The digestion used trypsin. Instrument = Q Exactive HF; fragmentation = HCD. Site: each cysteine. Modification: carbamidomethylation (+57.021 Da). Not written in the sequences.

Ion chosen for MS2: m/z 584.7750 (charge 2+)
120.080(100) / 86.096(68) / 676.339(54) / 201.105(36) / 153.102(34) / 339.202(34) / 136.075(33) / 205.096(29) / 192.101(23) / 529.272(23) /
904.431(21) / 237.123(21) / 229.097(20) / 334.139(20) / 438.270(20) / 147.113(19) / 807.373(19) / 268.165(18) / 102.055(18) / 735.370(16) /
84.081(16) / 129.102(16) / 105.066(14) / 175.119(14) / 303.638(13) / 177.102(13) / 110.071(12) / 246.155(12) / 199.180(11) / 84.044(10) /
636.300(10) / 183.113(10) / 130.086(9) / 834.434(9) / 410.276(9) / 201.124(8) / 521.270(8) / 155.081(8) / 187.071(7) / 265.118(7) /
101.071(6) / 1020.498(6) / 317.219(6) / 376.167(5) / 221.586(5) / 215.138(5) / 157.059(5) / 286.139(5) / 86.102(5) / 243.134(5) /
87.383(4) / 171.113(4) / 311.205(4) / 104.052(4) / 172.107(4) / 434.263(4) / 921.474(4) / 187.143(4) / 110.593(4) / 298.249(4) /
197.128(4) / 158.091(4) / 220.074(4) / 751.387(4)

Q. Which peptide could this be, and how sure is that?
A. {"YTPMFGPEAR": "firm, 99%"}

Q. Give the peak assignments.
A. imm. F = 120.080, y6 = 676.339, imm. Y = 136.075, y5 = 529.272, y8 = 904.431, a2 = 237.123, y7 = 807.373, imm. E = 102.055, y1 = 175.119, y2 = 246.155, imm. E-H2O = 84.044, b2 = 265.118, int PMF = 376.167, imm. M = 104.052, y1-NH3 = 158.091

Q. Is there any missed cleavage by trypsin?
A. There are none.

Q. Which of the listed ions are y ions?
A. y1, y2, y5, y6, y7 and y8.

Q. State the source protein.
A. Sphingomyelin phosphodiesterase 4 (SMPD4, Q9NXE4, Homo sapiens), residues 581 to 590.

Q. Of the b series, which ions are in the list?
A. b2.